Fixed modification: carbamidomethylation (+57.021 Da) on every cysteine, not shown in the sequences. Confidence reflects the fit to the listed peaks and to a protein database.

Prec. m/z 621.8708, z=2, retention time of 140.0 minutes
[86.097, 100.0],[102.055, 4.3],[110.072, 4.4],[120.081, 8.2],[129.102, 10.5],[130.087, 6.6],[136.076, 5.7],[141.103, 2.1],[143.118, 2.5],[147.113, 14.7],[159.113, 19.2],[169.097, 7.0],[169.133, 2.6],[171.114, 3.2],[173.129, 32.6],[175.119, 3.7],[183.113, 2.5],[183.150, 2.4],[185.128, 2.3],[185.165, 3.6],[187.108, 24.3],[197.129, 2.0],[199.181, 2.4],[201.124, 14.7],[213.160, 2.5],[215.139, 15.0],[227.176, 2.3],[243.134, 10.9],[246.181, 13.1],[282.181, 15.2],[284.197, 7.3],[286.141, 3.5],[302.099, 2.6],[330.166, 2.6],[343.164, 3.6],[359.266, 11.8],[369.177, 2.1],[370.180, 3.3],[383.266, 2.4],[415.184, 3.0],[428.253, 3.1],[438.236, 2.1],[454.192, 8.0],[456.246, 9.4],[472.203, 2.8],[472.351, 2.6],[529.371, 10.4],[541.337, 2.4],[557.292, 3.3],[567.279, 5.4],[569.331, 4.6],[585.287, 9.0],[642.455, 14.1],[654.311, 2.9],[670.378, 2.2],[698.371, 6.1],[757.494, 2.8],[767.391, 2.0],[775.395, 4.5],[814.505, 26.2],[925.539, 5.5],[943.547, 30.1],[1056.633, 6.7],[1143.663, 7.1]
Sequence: VSIEGDLGLIVK 99%
Mods: none
Explained intensity: 80%
Backbone bonds with an ion: 10 of 11
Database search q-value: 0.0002
Protein match: Calnexin (cnx-1, P34652)
Location: 104-115
Precursor neutral mass: 1241.727 Da
Order not shown by the fragments: G5-D6
Annotation: 86.10 imm. L/I; 102.06 imm. E; 129.10 y1-H2O; 130.09 y1-NH3; 143.12 int LG-CO; 147.11 y1; 159.11 a2; 169.10 b2-H2O; 171.11 int LG; 173.13 int SI-CO; 183.11 int SI-H2O; 185.17 int IV-CO; 187.11 b2; 199.18 int LI-CO; 201.12 int SI; 213.16 int IV; 215.14 int IE-CO; 227.18 int LI; 243.13 int IE; 246.18 y2; 282.18 b3-H2O; 284.20 int LGL; 286.14 int GDL; 302.10 int EGD; 330.17 int SIE; 343.16 int GDLG; 359.27 y3; 383.27 int GLIV; 415.18 int IEGD; 472.35 y4; 529.37 y5; 642.46 y6; 814.51 y8; 925.54 y9-H2O; 943.55 y9; 1056.63 y10; 1143.66 y11

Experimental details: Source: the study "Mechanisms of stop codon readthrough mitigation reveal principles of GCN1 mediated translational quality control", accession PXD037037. The study covers Caenorhabditis elegans and Homo sapiens. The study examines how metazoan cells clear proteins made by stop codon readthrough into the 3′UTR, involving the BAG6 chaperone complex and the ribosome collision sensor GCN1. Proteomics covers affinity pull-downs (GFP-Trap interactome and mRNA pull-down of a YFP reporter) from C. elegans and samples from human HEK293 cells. Digestion of the proteins employed trypsin. Spectra were recorded on Q Exactive HF using HCD fragmentation.